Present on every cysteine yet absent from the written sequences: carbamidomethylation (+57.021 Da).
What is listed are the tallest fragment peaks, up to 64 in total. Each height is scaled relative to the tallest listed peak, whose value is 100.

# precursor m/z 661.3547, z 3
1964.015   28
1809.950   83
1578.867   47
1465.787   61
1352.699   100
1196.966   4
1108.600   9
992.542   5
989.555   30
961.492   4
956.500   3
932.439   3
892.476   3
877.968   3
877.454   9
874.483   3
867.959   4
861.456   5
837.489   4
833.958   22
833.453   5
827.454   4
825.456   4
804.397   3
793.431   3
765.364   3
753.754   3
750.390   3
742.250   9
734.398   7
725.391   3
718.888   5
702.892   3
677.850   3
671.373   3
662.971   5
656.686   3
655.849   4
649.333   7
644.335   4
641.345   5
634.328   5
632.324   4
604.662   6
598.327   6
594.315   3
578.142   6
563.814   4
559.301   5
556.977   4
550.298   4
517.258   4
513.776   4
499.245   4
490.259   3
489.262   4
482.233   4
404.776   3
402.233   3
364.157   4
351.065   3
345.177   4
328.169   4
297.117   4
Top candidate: ATGSSILPEHPGFQSGRIK
Confidence in the match: fairly high, 90%
Modifications: none
Chemical formula: C87H140N26O27
Calculated mass: 1981.0381 Da
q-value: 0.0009
Neutral mass: 1981.042 Da
Order not fixed by the main ion series: A1-T2, G3-S4, P8-H10, P11-K19
Identified fragments: 345.177 (GSSI internal) | 364.157 (PEH internal) | 489.262 (a6) | 499.245 (b6-H2O) | 517.258 (b6) | 671.373 (y6-NH3) | 833.453 (y15^2) | 867.959 (y16-H2O^2) | 874.483 (y8-H2O) | 989.555 (y9) | 1108.600 (y10-H2O) | 1352.699 (y12) | 1465.787 (y13) | 1578.867 (y14) | 1809.950 (y17)

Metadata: Digestion of the proteins employed trypsin. The mass spectrometer was timsTOF Pro.